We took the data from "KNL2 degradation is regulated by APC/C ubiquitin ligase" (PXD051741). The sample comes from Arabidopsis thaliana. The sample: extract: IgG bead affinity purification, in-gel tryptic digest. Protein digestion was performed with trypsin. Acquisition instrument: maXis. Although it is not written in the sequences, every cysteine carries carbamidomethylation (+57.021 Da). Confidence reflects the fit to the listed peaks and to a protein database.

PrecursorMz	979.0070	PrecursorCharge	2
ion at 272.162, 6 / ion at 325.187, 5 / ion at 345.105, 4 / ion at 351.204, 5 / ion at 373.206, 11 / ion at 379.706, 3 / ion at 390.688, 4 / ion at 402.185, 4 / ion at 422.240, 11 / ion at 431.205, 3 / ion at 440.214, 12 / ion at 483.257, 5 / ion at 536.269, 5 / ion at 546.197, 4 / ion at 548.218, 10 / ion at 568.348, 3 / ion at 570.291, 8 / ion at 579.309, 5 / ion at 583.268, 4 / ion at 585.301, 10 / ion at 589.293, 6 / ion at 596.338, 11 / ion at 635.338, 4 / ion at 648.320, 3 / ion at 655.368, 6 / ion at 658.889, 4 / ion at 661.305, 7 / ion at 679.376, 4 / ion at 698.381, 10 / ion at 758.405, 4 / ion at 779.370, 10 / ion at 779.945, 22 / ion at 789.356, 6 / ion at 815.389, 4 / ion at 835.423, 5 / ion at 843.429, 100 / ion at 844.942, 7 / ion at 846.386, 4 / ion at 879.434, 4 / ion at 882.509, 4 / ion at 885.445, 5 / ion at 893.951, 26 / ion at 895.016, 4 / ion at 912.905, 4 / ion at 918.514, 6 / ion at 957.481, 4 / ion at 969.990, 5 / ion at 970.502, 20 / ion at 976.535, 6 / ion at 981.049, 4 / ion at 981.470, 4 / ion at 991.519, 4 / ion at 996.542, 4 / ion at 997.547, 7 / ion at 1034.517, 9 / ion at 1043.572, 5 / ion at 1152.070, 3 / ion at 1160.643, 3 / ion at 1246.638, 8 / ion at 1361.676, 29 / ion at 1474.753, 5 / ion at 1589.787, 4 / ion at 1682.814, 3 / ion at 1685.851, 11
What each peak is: y15++ = 843.429 | y12 = 1361.676 | y16++ = 893.951 | p-NH3++ = 970.502 | int. PNID = 440.214 | y15 = 1685.851 | b6 = 596.338 | y4 = 422.240 | y5 = 585.301 | y6 = 698.381 | y11 = 1246.638 | b3 = 272.162 | p-H2O++ = 969.990 | y16-NH3++ = 885.445 | y13 = 1474.753 | y3 = 351.204 | b6-NH3 = 579.309 | int. PNI = 325.187 | b5 = 483.257 | b15-NH3 = 1589.787 | y8 = 882.509 | y9 = 996.542 | a6 = 568.348
Proposed peptide: GLTPNIDSYNALLYAFGK
Confidence: 0.99
PTMs: none; Formula: C91H137N21O27; Calculated monoisotopic mass: 1955.9993 Da; Mass error: +0.1 ppm; Matched intensity: 57%; Cleavages seen: 11 of 17; Observed mass: 1955.999 Da; Residues whose order the peaks leave open: G1-L2, P4-N5, S8-Y9, A11-L12, F16-K18